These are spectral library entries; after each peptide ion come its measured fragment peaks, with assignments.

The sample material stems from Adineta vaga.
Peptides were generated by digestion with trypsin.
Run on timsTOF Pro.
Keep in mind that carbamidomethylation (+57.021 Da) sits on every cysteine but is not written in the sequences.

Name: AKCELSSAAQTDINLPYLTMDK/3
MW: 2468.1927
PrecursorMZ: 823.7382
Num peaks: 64
228.096 33
228.135 32 internal IN
393.184 47 y3
403.166 37 internal CEL
431.208 34
434.218 101 y7²⁺
444.213 39 internal TDIN
459.723 68 b9²⁺
475.257 32 internal PYLT
489.217 58 b4
494.230 92 y4
523.754 81 b10²⁺
551.761 39
565.268 49 b11-H2O²⁺
574.274 44 b11²⁺
602.300 168 b5
604.307 39
606.294 40 internal PYLTM
607.312 93 y5
622.782 46 b12-H2O²⁺
623.289 66 b12-H2O²⁺ 13C
631.789 266 b12²⁺
662.289 37
665.335 76
666.318 63
674.336 74
679.325 39 b13-H2O²⁺
679.826 54 b13-NH3²⁺
688.828 41
689.330 69 b6
692.830 53
721.328 54 internal PYLTMD
736.843 66 b14-NH3²⁺
745.353 216 b14²⁺
758.345 38 b7-H2O
768.382 49
770.379 55 y6
776.360 67 b7
776.388 33 y13²⁺
787.895 68
792.892 67 b15-H2O²⁺
801.893 174 b15²⁺
805.051 32
812.735 35
813.413 40
818.070 103 p-NH3³⁺
819.394 97
825.376 46
825.735 36
847.392 232 b8
848.423 35
867.427 999 y7
868.397 50
870.424 40
918.435 162 b9
956.763 33
980.510 113 y8
1046.500 80 b10
1061.811 40
1094.556 267 y9
1207.639 37 y10
1208.644 50 y10 13C
1262.562 70 b12
1423.712 36 y12
Chance of being right: 99%